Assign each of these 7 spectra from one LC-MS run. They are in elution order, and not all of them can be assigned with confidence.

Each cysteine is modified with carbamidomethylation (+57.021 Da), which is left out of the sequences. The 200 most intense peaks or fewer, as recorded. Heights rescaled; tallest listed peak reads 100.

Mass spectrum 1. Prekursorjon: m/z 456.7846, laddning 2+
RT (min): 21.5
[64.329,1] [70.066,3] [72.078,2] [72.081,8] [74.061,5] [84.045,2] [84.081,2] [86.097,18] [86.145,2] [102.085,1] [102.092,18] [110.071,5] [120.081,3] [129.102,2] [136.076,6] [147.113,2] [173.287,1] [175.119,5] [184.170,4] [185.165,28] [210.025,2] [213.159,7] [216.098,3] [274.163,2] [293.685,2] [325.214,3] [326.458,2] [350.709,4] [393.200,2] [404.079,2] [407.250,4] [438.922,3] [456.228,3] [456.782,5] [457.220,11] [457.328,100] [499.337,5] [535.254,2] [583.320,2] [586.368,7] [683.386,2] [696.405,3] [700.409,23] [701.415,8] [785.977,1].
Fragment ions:
175.12,y1+ +R
499.34,y4+ +PVK
586.37,y5+ +S
293.69,y5++
700.41,y6+ +N
350.71,y6++
407.25,y7++ +I
213.16,b2+ +VI
683.39,y6-NH3+
185.17,a2+
456.78,prec++
70.07,immonium P
72.08,immonium V
84.08,immonium K-NH3
86.10,immonium L/I
701.42,y6+ M+1
Best candidate: VINSPVKR [good, 90%]
Formula: C40H73N13O11 | Protein's organism: Saccharomyces cerevisiae

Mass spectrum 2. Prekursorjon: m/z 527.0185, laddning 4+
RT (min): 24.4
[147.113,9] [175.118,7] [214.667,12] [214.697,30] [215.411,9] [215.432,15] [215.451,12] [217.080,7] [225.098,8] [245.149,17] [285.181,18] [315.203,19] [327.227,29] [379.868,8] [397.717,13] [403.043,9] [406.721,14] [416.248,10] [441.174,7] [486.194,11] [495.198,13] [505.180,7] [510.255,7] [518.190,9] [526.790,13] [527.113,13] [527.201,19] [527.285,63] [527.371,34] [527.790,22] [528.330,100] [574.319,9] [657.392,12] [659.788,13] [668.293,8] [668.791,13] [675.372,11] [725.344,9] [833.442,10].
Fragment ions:
147.11,y1+ +K
315.20,y3+ +PA
416.25,y4+ +T
657.39,y6+ +LQ
217.08,b2+ +SE
441.17,b4+ +SH
668.29,b12++
659.79,b12-NH3++
668.79,b12++ M+1
Best candidate: SESHPPNHPHSQILQTPAK [good, 90%]
Formula: C91H141N29O29 | Protein's organism: Saccharomyces cerevisiae

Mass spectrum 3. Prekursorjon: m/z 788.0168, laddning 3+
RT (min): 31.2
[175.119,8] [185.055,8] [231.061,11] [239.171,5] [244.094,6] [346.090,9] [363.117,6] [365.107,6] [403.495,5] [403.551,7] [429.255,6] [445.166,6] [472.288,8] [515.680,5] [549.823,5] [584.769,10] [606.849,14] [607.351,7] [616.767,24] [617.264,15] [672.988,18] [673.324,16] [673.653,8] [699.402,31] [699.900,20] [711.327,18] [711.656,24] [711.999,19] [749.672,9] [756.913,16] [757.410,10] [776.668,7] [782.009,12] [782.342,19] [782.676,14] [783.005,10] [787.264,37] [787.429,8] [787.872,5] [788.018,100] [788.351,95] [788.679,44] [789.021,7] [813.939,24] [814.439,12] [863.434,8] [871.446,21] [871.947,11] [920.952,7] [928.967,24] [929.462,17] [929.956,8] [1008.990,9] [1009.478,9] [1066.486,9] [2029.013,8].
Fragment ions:
175.12,y1+ +R
472.29,y4+ +PSL
429.26,y7++ +TQR
549.82,y9++ +QI
606.85,y10++ +N
699.40,y12++ +GK
756.91,y13++ +D
813.94,y14++ +N
871.45,y15++ +D
928.97,y16++ +D
1008.99,y17++ +C
672.99,y17+++
1066.49,y18++ +D
711.33,y18+++
749.67,y19+++ +D
231.06,b2+ +DD
346.09,b3+ +D
782.01,prec-H2O+++
788.02,prec+++
607.35,y10++ M+1
673.32,y17+++ M+1
673.65,y17+++ M+2
699.90,y12++ M+1
711.66,y18+++ M+1
757.41,y13++ M+1
782.34,prec-H2O+++ M+1
782.68,prec-H2O+++ M+2
783.01,prec-H2O+++ M+3
788.35,prec+++ M+1
788.68,prec+++ M+2
814.44,y14++ M+1
871.95,y15++ M+1
929.46,y16++ M+1
Best candidate: DDDCDDNDGKNQITQRPSLR [firm, 99%]
Formula: C91H148N32O40S | Protein's organism: Saccharomyces cerevisiae

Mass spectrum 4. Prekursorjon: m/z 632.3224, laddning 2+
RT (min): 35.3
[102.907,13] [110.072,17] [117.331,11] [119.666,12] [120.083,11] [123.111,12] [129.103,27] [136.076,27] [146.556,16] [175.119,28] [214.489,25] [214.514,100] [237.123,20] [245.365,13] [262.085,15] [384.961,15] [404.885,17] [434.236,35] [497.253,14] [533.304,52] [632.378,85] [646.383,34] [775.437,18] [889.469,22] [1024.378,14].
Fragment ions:
175.12,y1+ +R
434.24,y4+ +TSA
533.30,y5+ +V
646.38,y6+ +I
775.44,y7+ +E
889.47,y8+ +N
Best candidate: LNM[+15.9949]NEIVTSAR [good, 95%]
Formula: C51H90N16O19S | Protein's organism: Saccharomyces cerevisiae

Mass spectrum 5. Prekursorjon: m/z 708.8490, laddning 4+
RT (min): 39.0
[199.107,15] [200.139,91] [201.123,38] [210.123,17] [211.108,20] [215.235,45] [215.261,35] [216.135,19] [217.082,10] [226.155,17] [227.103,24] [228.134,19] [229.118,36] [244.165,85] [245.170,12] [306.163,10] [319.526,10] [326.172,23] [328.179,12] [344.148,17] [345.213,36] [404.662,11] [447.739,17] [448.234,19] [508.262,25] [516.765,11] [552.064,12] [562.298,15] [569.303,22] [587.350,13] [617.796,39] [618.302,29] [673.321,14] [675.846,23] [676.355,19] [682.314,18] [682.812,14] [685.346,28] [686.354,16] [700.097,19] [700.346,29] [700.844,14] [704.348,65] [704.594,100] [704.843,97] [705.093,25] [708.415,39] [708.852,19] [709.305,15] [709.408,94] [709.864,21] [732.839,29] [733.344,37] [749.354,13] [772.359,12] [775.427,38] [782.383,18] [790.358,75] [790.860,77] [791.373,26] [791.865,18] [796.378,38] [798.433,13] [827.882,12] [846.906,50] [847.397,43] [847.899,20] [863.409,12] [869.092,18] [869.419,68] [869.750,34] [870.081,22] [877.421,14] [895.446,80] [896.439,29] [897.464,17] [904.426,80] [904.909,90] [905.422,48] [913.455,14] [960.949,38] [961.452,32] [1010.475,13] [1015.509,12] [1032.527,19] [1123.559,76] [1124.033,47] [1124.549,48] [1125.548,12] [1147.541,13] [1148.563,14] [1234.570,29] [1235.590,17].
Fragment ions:
244.17,y2+ +PK
345.21,y3+ +T
587.35,y5+ +NK
775.43,y7+ +ST
1032.53,y9+ +QE
516.77,y9++
1147.54,y10+ +D
1234.57,y11+ +S
617.80,y11++
682.31,y12++ +E
732.84,y13++ +T
790.36,y14++ +D
846.91,y15++ +L
904.43,y16++ +D
960.95,y17++ +I
1010.48,y18++ +V
1123.56,y20++ +PE
749.35,y20+++
869.09,y24+++
228.13,b2+ +QV
226.16,y2-H2O+
328.18,y3-NH3+
1015.51,y9-NH3+
508.26,y9-NH3++
673.32,y12-H2O++
210.12,b2-H2O+
211.11,b2-NH3+
569.30,b6-H2O+
796.38,b8-NH3+
895.45,b9-NH3+
447.74,b9-H2O++
448.23,b9-NH3++
675.85,b13-H2O++
791.37,b15-NH3++
1235.59,b23-H2O++
200.14,a2+
704.35,prec-H2O++++
704.59,prec-NH3++++
199.11,int. TP
201.12,int. EV-CO
216.14,int. SK
217.08,int. DT
227.10,int. PE
229.12,int. EV
326.17,int. PEV
245.17,y2+ M+1
618.30,y11++ M+1
682.81,y12++ M+1
704.84,prec-NH3++++ M+1
705.09,prec-NH3++++ M+2
733.34,y13++ M+1
790.86,y14++ M+1
961.45,y17++ M+1
Best candidate: QVGSSKPEVIDLDTESDQESTNKTPK [firm, 99%]
Formula: C117H194N32O49 | Protein's organism: Saccharomyces cerevisiae

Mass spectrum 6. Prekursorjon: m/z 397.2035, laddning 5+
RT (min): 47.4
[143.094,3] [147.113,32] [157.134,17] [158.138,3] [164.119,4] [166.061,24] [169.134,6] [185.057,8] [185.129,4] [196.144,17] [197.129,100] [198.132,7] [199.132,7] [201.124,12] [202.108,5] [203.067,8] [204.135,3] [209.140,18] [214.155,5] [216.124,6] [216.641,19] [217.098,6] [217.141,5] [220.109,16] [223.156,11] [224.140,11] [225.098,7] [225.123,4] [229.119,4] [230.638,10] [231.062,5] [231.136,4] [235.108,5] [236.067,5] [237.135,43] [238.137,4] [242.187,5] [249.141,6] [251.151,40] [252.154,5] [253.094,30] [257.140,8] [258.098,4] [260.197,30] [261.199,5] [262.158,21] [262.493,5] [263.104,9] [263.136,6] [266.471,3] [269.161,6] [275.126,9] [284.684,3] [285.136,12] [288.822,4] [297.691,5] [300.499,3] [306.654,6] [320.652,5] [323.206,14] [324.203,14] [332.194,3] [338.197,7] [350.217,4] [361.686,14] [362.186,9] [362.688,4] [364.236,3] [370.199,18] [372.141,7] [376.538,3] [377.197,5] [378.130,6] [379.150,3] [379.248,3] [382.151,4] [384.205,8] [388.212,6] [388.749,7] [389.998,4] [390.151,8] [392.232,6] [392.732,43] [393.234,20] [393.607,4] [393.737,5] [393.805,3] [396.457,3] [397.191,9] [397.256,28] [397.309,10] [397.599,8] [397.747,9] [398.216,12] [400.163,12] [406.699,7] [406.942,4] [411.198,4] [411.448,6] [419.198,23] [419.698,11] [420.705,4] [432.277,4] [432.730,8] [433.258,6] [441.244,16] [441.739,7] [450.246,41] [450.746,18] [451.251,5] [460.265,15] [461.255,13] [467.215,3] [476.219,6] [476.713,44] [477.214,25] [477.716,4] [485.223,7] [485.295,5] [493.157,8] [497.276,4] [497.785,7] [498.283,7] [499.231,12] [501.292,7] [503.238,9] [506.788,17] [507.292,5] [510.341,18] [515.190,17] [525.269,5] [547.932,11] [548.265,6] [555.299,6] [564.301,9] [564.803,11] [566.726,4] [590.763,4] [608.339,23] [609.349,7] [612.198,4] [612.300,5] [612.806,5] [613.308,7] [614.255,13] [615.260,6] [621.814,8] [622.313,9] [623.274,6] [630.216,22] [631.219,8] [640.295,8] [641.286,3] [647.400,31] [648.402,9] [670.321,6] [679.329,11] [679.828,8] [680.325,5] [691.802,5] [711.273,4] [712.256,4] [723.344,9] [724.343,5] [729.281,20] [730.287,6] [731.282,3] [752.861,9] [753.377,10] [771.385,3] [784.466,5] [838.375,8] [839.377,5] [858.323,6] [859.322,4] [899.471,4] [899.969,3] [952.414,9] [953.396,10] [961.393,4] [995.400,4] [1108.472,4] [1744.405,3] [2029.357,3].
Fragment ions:
147.11,y1+ +K
260.20,y2+ +L
199.13,y3++ +H
510.34,y4+ +L
647.40,y5+ +H
324.20,y5++
784.47,y6+ +H
392.73,y6++
262.16,y6+++
450.25,y7++ +D
300.50,y7+++
506.79,y8++ +I
338.20,y8+++
564.30,y9++ +D
376.54,y9+++
621.81,y10++ +D
679.33,y11++ +D
752.86,y12++ +F
547.93,y13+++ +H
242.19,y2-H2O+
379.25,y3-H2O+
441.24,y7-H2O++
497.79,y8-H2O++
555.30,y9-H2O++
612.81,y10-H2O++
613.31,y10-NH3++
670.32,y11-H2O++
224.14,b2-H2O+
225.12,b2-NH3+
323.21,b3-H2O+
460.27,b4-H2O+
461.26,b4-NH3+
230.64,b4-H2O++
723.34,b6-NH3+
361.69,b6-H2O++
838.38,b7-NH3+
419.20,b7-H2O++
952.41,b8-H2O+
953.40,b8-NH3+
476.71,b8-H2O++
590.76,b10-H2O++
214.16,a2+
393.61,prec-H2O^5
201.12,int. DI-CO
203.07,int. DD-CO
209.14,int. VH-CO
223.16,int. HL-CO
225.10,int. DH-CO
229.12,int. DI
231.06,int. DD
235.11,int. FD-CO
237.14,int. VH
251.15,int. HL
253.09,int. DH
257.14,int. HF-CO
263.10,int. FD
275.13,int. HH
285.14,int. HF
350.22,int. IVH
364.24,int. LHL
378.13,int. FDD
384.21,int. VHF
388.21,int. HHL
390.15,int. DHH
400.16,int. HFD
493.16,int. FDDD
499.23,int. VHFD
501.29,int. HLHL
503.24,int. IDHH
515.19,int. HFDD
525.27,int. HHLH
238.14,int. VH M+1
252.15,int. HL M+1
261.20,y2+ M+1
262.49,y6+++ M+1
362.19,b6-H2O++ M+1
362.69,b6-H2O++ M+2
393.23,y6++ M+1
393.74,y6++ M+2
393.81,prec-H2O^5 M+1
419.70,b7-H2O++ M+1
450.75,y7++ M+1
451.25,y7++ M+2
477.21,b8-H2O++ M+1
477.72,b8-H2O++ M+2
498.28,y8-H2O++ M+1
507.29,y8++ M+1
548.27,y13+++ M+1
564.80,y9++ M+1
622.31,y10++ M+1
648.40,y5+ M+1
679.83,y11++ M+1
680.33,y11++ M+2
724.34,b6-NH3+ M+1
839.38,b7-NH3+ M+1
Best candidate: QIVHFDDDIDHHLHLK [firm, 99%]
Formula: C89H132N26O26 | Protein's organism: Saccharomyces cerevisiae

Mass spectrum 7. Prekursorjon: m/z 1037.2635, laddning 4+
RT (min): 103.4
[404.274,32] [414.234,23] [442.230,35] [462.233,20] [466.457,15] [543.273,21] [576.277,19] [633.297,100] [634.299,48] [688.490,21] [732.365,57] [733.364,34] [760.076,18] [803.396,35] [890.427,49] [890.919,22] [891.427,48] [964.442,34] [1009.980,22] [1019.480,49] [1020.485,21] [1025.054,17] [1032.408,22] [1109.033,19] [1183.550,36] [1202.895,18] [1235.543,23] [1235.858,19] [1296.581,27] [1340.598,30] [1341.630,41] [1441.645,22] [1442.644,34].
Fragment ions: nothing assigned
Best candidate: no peptide assigned

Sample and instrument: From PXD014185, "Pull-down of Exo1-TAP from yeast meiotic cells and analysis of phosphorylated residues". The analysed material came from Saccharomyces cerevisiae. TAP pull-down on IgG magnetic beads with benzonase, SDS-PAGE, Exo1-TAP band excised, in-gel trypsin/LysC digestion; nanoLC C18 91 min gradient, Q Exactive HF-X, top20 HCD DDA. Cleavage enzyme: trypsin. MS instrument: Q Exactive HF-X | fragmentation: HCD.